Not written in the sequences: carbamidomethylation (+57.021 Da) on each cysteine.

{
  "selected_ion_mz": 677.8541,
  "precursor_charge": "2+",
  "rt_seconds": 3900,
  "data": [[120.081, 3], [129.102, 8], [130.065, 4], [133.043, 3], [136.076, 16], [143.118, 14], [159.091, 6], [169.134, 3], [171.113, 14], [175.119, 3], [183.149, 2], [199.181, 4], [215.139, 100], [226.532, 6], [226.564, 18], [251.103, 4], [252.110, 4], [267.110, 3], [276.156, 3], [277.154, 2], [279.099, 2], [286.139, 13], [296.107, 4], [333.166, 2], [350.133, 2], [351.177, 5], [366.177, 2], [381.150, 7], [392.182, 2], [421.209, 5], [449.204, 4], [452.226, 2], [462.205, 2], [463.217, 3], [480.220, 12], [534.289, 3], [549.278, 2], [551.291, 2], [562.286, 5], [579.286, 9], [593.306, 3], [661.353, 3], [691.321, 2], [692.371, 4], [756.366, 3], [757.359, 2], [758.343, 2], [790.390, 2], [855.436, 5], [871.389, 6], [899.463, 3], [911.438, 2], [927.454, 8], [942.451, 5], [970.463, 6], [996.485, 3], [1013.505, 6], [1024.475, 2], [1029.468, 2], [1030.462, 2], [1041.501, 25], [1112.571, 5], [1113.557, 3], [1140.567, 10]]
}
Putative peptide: VADYLVEHNVPV
Confidence: 0.99
Modified residues: none
Molecular formula: C62H95N15O19
Calculated mass: 1353.6929 Da
Intensity explained: 68%
Species: Fervidobacterium pennivorans
Order taken from the database: V1-A2, P11-V12
Ions assigned:
| m/z | ion |
|---|---|
| 136.076 | imm Y |
| 143.118 | a2 |
| 171.113 | b2 |
| 215.139 | y2 |
| 251.103 | internal DY-CO |
| 252.110 | internal HN |
| 267.110 | internal EH |
| 277.154 | internal YL |
| 279.099 | internal DY |
| 286.139 | b3 |
| 350.133 | internal ADY |
| 351.177 | internal HNV |
| 366.177 | internal VEH |
| 381.150 | internal EHN |
| 392.182 | internal DYL |
| 421.209 | a4 |
| 449.204 | b4 |
| 463.217 | internal ADYL |
| 480.220 | internal VEHN |
| 534.289 | a5 |
| 562.286 | b5 |
| 661.353 | b6 |
| 790.390 | b7 |
| 899.463 | a8 |
| 927.454 | b8 |
| 1013.505 | a9 |
| 1024.475 | b9-NH3 |
| 1041.501 | b9 |
| 1112.571 | a10 |
| 1140.567 | b10 |

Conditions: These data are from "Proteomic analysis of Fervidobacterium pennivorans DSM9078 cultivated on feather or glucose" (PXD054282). Source species: Fervidobacterium pennivorans DSM 9078. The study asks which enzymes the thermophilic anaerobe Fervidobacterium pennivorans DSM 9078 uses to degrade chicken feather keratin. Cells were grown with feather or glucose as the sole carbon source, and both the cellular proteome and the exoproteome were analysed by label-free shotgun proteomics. enzyme=trypsin. Acquired on Orbitrap Exploris 480.